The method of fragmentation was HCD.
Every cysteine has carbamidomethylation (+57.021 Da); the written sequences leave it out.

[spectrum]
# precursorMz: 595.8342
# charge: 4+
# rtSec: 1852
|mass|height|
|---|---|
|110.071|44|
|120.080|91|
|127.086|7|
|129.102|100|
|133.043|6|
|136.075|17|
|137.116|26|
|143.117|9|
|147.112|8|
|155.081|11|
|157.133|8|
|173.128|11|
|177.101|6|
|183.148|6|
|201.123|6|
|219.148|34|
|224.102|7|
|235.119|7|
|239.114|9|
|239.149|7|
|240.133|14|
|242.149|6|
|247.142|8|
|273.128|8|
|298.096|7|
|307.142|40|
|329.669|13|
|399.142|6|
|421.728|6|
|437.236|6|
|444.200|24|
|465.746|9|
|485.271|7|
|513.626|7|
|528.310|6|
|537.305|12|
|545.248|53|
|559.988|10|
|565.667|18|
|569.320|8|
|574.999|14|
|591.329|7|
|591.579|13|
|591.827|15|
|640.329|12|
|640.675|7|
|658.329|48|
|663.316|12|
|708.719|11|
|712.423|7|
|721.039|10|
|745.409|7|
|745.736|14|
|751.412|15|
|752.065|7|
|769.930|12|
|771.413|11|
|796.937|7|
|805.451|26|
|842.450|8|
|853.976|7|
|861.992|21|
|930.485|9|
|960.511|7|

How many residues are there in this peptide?
It contains 20 residues.

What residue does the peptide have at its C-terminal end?
Lysine [K].

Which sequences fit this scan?
KQLDKEQVRKAVDALLTHCK - 99%

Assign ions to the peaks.
y1-H2O at 129.102; b2-H2O^2 at 120.080; y4 at 545.248; y5 at 658.329; imm H at 110.071; y2 at 307.142; b14^2 at 805.451; y3 at 444.200; b15^2 at 861.992; p-NH3^4 13C at 591.827; y19^3 at 751.412; b15^3 at 574.999; b2-NH3 at 240.133; p-NH3^4 at 591.579; y5^2 at 329.669; y5-H2O at 640.329; b13^2 at 769.930; b14^3 at 537.305; y18^3 at 708.719; y6 at 771.413; internal-TH at 239.114; y4^2 at 273.128; y7 at 842.450; y1 at 147.112; internal-HC at 298.096; b4 at 485.271; b19^3 at 745.409; b2-H2O at 239.149; b14-NH3^2 at 796.937; p-H2O^4 at 591.329; b12^2 at 712.423; b13^3 at 513.626; imm C(cam) at 133.043; internal-THC at 399.142; internal-QL at 242.149; y7^2 at 421.728